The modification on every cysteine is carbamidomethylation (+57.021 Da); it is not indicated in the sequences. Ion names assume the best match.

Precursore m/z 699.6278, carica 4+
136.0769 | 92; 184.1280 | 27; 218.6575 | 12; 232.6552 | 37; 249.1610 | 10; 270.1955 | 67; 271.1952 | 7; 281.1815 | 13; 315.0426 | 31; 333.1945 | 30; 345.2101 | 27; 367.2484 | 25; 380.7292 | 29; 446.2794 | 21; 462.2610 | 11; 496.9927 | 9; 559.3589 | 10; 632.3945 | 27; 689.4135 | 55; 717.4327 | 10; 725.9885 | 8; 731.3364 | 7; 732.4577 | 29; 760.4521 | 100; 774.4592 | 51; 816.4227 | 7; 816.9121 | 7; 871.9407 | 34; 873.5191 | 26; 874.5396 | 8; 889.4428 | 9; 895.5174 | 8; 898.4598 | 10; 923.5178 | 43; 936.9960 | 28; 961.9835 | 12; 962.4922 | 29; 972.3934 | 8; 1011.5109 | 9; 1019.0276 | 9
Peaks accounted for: 333.1945 = y2 | 446.2794 = y3 | 559.3589 = y4 | 717.4327 = y6 | 774.4592 = y7 | 873.5191 = y8 | 936.9960 = y16++ | 270.1955 = b2 | 367.2484 = b3 | 184.1280 = b3++ | 232.6552 = b4++ | 281.1815 = b5++ | 632.3945 = b6 | 689.4135 = b7 | 345.2101 = b7++ | 760.4521 = b8 | 380.7292 = b8++ | 923.5178 = b9 | 462.2610 = b9++ | 816.4227 = b15++ | 961.9835 = b17++ | 1011.5109 = b18++ | 871.9407 = y15-NH3++ | 889.4428 = b16-NH3++ | 732.4577 = a8 | 895.5174 = a9 | 136.0769 = immonium Y
Potential peptides: {"RLPPPAGAYIQNEHSYQVGSALLWK": "99%"}
Modifications: none | Formula: C129H195N35O35 | Error: +9.5 ppm | Matched intensity: 84% | Protein's organism: Homo sapiens | Residues whose order the peaks leave open: R1-L2, I10-S15, Y16-Q17, S20-A21, W24-K25

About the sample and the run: Biological source: Homo sapiens. MS/MS fragmentation: HCD.